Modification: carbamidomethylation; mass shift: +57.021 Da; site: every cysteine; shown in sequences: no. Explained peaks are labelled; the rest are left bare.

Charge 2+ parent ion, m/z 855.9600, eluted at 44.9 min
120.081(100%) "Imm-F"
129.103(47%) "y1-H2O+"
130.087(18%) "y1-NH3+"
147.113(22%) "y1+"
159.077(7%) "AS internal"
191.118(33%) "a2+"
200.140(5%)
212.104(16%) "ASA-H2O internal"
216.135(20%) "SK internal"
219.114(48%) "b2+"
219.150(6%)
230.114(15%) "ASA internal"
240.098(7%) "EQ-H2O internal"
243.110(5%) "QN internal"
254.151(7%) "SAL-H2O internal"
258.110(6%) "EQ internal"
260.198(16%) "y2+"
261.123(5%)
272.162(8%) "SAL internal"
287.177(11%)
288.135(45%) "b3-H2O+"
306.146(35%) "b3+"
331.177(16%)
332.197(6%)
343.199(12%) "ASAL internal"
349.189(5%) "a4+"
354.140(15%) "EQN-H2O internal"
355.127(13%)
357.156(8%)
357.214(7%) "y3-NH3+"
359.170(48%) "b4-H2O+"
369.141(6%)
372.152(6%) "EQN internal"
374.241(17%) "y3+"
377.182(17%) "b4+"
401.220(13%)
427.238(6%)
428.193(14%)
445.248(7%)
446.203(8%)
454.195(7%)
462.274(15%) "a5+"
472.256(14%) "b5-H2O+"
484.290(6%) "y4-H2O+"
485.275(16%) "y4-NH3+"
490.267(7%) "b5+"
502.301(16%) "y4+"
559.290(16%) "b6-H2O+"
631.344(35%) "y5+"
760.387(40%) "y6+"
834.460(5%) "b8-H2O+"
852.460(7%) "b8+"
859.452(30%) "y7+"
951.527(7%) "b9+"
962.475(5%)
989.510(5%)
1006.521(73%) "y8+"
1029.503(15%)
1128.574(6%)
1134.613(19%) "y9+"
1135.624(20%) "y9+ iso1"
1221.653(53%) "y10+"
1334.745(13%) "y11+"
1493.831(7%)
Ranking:
  FASALSKFVEEQNLK	high, 99%
Chemical formula: C78H123N19O24
Mass error: +3.9 ppm
Matched intensity: 85%
Bonds covered: 13 of 14
Source protein: 6-phosphofructo-2-kinase/fructose-2,6-bisphosphatase 3 (PFKFB3, Q16875)
Residues: 278-292
Order taken from the database: F1-A2

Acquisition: Sampled organism(s): Homo sapiens. Cleaved with trypsin. Peptides were fragmented with HCD.